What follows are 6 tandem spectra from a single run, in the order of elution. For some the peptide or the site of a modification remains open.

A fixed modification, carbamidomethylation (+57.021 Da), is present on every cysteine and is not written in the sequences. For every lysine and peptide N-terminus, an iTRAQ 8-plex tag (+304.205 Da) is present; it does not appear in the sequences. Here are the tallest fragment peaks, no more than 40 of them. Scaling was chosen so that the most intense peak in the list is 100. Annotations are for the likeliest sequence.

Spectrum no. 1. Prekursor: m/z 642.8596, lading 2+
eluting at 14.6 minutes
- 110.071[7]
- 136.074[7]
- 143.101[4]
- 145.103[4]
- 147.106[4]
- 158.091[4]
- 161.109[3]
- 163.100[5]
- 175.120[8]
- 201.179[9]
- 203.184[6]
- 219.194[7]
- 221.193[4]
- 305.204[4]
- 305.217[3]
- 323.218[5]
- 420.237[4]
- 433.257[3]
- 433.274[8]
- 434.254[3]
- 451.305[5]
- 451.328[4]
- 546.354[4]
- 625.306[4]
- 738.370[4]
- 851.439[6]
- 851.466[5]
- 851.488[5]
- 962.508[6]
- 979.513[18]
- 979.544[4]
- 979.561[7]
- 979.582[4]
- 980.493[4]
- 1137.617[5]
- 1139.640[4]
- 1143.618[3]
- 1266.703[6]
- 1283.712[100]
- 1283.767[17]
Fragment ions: 175.12 y1 +R; 625.31 y5; 738.37 y6 +L; 851.47 y7 +I; 433.27 b1 +Q; 546.35 b2 +I; 158.09 y1-NH3; 136.07 imm Y
Match: QILTYGER picked at isotope +1 (65%)

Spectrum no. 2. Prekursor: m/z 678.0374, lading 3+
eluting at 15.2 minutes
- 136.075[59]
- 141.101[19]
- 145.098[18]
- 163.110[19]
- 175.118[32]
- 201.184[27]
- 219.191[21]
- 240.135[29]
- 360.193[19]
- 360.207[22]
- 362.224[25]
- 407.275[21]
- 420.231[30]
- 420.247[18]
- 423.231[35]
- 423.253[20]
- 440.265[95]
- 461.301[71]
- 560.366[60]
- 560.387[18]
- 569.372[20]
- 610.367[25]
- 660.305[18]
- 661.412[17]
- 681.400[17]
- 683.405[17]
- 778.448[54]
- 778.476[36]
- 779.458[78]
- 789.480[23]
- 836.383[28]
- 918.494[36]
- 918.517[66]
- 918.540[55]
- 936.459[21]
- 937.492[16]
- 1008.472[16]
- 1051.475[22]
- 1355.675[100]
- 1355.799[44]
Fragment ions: 175.12 y1 +R; 440.27 y4 +PPA; 610.37 y6 +AV; 681.40 y7 +A; 778.45 y8 +P; 461.30 b2 +GV; 560.37 b3 +V; 661.41 b4 +T; 789.48 b5 +Q; 918.52 b6 +E; 423.23 y4-NH3; 240.14 int PAA; 136.08 imm Y; 779.46 y8 M+1
Match: GVVTQEYATPAAVPPAR picked at isotope +1 (85%)
Explained intensity: 48%

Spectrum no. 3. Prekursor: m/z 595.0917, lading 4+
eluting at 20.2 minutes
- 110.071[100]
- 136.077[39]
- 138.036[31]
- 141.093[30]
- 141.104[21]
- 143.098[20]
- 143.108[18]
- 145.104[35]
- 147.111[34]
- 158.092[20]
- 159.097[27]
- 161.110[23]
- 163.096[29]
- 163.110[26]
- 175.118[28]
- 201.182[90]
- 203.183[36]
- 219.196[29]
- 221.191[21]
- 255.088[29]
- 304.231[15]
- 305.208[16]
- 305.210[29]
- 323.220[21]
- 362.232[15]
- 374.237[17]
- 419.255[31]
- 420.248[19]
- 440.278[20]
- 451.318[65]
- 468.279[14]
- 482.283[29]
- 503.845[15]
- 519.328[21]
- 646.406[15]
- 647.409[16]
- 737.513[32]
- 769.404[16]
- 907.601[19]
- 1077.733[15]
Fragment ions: 175.12 y1 +R; 482.28 y4 +HAV; 769.40 y7 +ESA; 737.51 b1 +K; 907.60 b3 +IG; 503.85 b4 2+ +V; 1077.73 b5 +A; 646.41 b7 2+ +VD; 158.09 y1-NH3; 110.07 imm H; 305.21 whole tag
Match: KIGVAVDLSDESAHAVR picked at isotope +2 (99%)
Explained intensity: 28% | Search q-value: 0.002

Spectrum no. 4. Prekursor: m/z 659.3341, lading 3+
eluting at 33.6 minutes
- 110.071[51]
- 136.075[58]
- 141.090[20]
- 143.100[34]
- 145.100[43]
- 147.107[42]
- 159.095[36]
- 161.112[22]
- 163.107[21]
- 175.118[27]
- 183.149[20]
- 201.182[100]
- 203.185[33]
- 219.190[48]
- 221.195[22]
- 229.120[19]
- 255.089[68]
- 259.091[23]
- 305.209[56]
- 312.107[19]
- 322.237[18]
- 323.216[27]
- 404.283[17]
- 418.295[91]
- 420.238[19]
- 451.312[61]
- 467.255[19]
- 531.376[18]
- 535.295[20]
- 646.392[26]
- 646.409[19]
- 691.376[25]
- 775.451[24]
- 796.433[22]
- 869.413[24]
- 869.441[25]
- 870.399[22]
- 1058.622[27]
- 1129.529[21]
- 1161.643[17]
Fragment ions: 175.12 y1 +R; 869.41 y7; 1129.53 y9 +PY; 418.30 b1 +I; 531.38 b2 +I; 646.41 b3 +D; 775.45 b4 +E; 136.08 imm Y
Match: IIDEAPYPSYAEFR picked at isotope +1 (90%)
Explained intensity: 22% | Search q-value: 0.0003

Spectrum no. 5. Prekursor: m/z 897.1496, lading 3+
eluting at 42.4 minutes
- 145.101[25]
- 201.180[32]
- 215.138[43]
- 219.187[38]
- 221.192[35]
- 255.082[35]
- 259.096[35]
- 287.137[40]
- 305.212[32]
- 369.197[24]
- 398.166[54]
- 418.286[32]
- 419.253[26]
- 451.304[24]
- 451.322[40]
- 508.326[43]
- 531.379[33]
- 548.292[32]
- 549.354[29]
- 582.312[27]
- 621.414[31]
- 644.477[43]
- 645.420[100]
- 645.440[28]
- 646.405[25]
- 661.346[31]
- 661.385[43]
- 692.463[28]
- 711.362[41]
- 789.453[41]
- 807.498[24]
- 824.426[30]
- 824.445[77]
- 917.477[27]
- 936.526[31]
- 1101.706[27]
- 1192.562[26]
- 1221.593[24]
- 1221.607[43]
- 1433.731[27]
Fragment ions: 451.32 y1 +K; 621.41 y3 +LG; 692.46 y4 +A; 807.50 y5 +N[Deamidated]; 936.53 y6 +E; 548.29 b3 +GDA; 661.39 b4 +I; 789.45 b5 +Q; 305.21 whole tag
Match: GDAIQQTSSVFDSLEN[Deamidated]ALGK (75%) / GDAIQQTSSVFDSLENALGK picked at isotope +1 (5%)
The extra dalton could be deamidation or an isotope peak.

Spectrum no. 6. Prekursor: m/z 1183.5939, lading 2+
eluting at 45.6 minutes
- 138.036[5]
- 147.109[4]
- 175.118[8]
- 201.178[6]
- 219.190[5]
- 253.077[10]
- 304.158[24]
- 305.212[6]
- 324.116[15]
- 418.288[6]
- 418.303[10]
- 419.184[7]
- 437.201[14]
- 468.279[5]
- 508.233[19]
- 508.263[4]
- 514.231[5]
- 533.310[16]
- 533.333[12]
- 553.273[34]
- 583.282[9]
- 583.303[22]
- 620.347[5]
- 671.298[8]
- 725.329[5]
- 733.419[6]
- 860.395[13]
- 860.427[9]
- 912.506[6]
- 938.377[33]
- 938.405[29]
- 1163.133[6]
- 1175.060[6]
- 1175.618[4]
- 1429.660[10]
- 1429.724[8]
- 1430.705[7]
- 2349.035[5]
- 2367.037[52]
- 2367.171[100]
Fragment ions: 175.12 y1 +R; 553.27 y5; 725.33 y7 +GN[Deamidated]; 468.28 b1 +Y; 583.30 b2 +D; 860.40 b4 +YN; 1175.06 prec-NH3 2+; 305.21 whole tag
Match: YDYNPLLESLEGN[Deamidated]TGYGR (45%) / YDYNPLLESLEGNTGYGR picked at isotope +1 (30%)
The extra dalton could be deamidation or an isotope peak.

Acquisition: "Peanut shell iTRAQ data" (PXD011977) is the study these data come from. The sample was prepared from Arachis hypogaea. Conditions of this sample: run type: fraction series; material: shell; extract: high-pH reversed-phase peptide fraction; itraq channels: mixed treatment conditions. The digesting enzyme was trypsin. Spectra from TripleTOF 5600.